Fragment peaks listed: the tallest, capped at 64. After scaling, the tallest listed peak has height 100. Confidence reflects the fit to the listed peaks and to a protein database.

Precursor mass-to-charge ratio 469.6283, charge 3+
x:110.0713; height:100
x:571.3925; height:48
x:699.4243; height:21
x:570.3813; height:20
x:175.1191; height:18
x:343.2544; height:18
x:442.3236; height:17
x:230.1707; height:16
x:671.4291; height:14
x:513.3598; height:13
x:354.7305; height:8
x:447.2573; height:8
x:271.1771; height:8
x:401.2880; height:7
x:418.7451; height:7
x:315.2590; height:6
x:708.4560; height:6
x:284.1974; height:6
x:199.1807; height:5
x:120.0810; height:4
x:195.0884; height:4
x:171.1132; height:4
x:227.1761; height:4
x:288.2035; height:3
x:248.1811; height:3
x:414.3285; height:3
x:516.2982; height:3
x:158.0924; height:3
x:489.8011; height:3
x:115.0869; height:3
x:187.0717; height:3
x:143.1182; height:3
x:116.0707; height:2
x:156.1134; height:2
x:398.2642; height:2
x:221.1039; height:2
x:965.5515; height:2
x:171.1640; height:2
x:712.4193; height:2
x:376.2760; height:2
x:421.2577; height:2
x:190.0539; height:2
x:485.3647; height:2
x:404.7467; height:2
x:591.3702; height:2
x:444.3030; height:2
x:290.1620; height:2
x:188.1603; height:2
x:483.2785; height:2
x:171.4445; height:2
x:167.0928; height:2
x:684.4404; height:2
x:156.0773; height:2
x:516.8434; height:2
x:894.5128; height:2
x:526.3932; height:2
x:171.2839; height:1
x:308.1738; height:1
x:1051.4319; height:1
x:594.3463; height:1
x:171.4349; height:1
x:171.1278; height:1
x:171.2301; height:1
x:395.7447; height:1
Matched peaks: {"110.0713": "immonium H", "143.1182": "VA-CO internal", "158.0924": "y1-NH3", "167.0928": "HG-CO internal", "171.1132": "VA internal", "175.1191": "y1", "187.0717": "GE internal", "195.0884": "HG internal", "199.1807": "LI-CO internal", "227.1761": "LI internal", "230.1707": "intact tag", "271.1771": "y2-NH3", "284.1974": "GLI internal", "288.2035": "y2", "308.1738": "HGL internal", "315.2590": "a1", "343.2544": "b1", "354.7305": "y6²⁺", "401.2880": "y3", "414.3285": "a2", "418.7451": "b6²⁺", "421.2577": "HGLI internal", "442.3236": "b2", "447.2573": "b7²⁺", "483.2785": "y9²⁺", "485.3647": "a3", "513.3598": "b3", "570.3813": "b4", "571.3925": "y5", "671.4291": "a5", "699.4243": "b5", "708.4560": "y6", "894.5128": "y8", "965.5515": "y9"}
Call: (tmt)-LVAGEHGLIIR
Confidence: 99%
Lower-ranked matches: n/a
Calculated monoisotopic mass: 1405.8608 Da
Protein match: Nardilysin (NRDC, O43847)
Residues: 752-762
Organism: Homo sapiens
Observed mass: 1405.863 Da

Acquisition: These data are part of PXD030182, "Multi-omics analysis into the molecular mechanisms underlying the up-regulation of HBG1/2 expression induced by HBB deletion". The sample originates from Homo sapiens. Recorded for this sample: strain: HUDEP2; material: cells; mixed conditions: wild type and HBB knockout. The protease here was trypsin. Run on LTQ Orbitrap, fragmented with HCD.